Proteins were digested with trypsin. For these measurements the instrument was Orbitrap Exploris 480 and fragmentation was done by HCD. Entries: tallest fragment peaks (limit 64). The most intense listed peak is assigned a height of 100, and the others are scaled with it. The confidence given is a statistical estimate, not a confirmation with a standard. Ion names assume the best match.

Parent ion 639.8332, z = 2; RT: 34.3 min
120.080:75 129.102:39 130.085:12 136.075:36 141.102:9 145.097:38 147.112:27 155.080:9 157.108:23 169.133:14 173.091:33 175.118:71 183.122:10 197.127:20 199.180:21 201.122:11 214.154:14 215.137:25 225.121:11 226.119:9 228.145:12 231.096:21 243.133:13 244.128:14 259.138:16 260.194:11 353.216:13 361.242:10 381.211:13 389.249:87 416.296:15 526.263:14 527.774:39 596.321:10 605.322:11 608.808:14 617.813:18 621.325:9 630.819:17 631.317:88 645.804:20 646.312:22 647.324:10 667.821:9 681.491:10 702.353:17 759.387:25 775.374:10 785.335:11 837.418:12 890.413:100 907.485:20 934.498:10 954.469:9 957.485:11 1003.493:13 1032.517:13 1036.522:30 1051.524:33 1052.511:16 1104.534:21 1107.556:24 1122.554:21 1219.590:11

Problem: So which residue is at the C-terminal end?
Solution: Arginine [R].

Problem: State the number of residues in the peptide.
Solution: Residues: 10.

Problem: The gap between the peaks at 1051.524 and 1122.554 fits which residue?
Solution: The step is 71.030; alanine (A) has residue mass 71.037 and matches it.

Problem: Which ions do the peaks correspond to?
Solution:
ion	m/z
imm. Y	136.075
y1-H2O	157.108
y1	175.118
b2	228.145
y2-NH3	259.138
y3	389.249
y8^2+	526.263
y5	605.322
precursor-H2O^2+	630.819
precursor-NH3^2+	631.317
b7	890.413
y7	954.469
b8	1003.493
y8	1051.524
b9	1104.534
y9	1122.554

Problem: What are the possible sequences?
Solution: RAPYWTDLTR - near certain, 99%

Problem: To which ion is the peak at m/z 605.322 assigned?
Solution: The identity of the m/z 605.322 peak is y5: the last 5 residues (TDLTR), charge 1+.

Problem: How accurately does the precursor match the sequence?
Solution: The error is +0.1 ppm, given a calculated m/z of 639.8331.

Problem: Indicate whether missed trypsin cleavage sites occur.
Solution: Count: 1. Location: after R1.